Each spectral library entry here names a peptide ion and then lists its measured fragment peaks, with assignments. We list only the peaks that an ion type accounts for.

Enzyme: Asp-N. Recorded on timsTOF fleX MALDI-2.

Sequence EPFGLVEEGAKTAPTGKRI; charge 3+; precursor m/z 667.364
m/z:356.167 i:188 ion:b3-H2O
m/z:413.185 i:585 ion:b4-H2O
m/z:456.298 i:188 ion:y4-NH3
m/z:473.324 i:64 ion:y4
m/z:557.340 i:73 ion:y5-NH3
m/z:574.364 i:69 ion:y5
m/z:654.395 i:388 ion:y6-NH3
m/z:670.376 i:72 ion:y13-H2O++
m/z:671.419 i:793 ion:y6
m/z:679.379 i:195 ion:y13++
m/z:728.907 i:336 ion:y14++
m/z:742.455 i:589 ion:y7
m/z:804.954 i:92 ion:y16-H2O++
m/z:813.956 i:374 ion:y16++
m/z:843.502 i:999 ion:y8
m/z:887.488 i:117 ion:y17++
m/z:887.990 i:189 ion:y17++ isotope
m/z:971.595 i:208 ion:y9
m/z:1042.630 i:92 ion:y10
m/z:1099.658 i:330 ion:y11
m/z:1228.688 i:64 ion:y12
m/z:1357.763 i:67 ion:y13
Reliability: secure, 99%

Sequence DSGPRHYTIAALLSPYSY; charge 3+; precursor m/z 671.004
m/z:251.106 i:96 ion:y2-H2O
m/z:407.188 i:153 ion:b7++
m/z:448.709 i:737 ion:b8-H2O++
m/z:457.714 i:394 ion:b8++
m/z:505.251 i:164 ion:b9-H2O++
m/z:513.240 i:226 ion:b5
m/z:514.253 i:538 ion:b9++
m/z:529.225 i:150 ion:y4
m/z:549.770 i:833 ion:b10++
m/z:585.290 i:939 ion:b11++
m/z:622.310 i:88 ion:a6
m/z:633.267 i:98 ion:b6-NH3
m/z:641.830 i:290 ion:b12++
m/z:650.300 i:999 ion:b6
m/z:732.875 i:90 ion:b14-H2O++
m/z:896.395 i:110 ion:b8-H2O
m/z:914.414 i:348 ion:b8
m/z:1098.531 i:78 ion:b10
m/z:1141.581 i:170 ion:a11
m/z:1169.564 i:349 ion:b11
Reliability: secure, 99%